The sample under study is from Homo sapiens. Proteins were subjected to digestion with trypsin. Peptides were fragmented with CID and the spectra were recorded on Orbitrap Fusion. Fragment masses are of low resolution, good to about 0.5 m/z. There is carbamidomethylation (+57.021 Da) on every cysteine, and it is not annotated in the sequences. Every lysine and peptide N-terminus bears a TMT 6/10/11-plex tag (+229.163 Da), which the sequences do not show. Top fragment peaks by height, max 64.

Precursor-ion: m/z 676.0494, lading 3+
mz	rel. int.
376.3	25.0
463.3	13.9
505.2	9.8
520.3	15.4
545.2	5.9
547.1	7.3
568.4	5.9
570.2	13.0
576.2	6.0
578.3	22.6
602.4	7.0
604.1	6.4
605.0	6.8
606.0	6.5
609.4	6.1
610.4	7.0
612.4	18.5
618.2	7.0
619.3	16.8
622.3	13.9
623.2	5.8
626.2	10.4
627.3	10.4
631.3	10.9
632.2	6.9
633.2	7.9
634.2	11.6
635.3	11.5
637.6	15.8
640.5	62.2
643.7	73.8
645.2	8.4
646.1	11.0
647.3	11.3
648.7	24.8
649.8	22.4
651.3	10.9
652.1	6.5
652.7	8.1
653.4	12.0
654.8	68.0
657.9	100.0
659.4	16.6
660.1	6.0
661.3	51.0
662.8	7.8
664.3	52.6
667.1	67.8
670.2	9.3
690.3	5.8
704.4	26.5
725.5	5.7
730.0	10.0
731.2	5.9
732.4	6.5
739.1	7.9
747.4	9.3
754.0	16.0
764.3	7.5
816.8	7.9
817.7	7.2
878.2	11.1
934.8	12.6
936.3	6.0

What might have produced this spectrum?
KCSPGYQQVGSK, 98%

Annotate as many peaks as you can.
376.3 (y1) | 463.3 (y2) | 520.3 (y3) | 619.3 (y4) | 704.4 (b8++) | 754.0 (b9++) | 602.4 (y4-NH3) | 631.3 (b7-H2O++ or y10-H2O++) | 640.5 (y10++ or b7++) | 747.4 (y5 or b2) | 670.2 (parent-H2O+++)

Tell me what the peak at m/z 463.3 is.
The signal at m/z 463.3 corresponds to y2, namely the last 2 residues (SK), charge 1+.

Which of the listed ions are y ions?
y1, y2, y3 and y4.